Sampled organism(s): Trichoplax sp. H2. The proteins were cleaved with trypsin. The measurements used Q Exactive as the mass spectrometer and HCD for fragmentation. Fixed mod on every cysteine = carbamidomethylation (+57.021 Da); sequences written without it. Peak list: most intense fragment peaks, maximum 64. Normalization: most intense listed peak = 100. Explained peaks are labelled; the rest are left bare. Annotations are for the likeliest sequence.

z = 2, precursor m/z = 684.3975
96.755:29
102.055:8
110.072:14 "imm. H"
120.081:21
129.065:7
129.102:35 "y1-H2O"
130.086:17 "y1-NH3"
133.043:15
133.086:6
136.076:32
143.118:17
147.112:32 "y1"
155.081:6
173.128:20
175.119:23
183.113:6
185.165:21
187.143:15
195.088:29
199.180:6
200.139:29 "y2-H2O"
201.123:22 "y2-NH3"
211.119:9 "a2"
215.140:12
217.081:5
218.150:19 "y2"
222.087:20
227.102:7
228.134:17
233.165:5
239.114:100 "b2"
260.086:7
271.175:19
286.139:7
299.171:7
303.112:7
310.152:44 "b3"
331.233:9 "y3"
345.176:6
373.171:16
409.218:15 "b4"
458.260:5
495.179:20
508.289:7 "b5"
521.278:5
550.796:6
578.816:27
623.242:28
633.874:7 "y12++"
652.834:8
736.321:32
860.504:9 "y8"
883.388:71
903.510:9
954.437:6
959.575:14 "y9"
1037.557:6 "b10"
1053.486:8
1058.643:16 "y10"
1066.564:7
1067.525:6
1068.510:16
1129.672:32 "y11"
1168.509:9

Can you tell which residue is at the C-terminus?
K (lysine).

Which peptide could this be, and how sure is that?
THAVVSDLTLLAK
Confidence: 99%
Further peaks fit a co-eluting peptide: LSDGLFLQCCR (2+), giving y1 175.119, b4 373.171, y3 495.179, y5 736.321, y6 883.388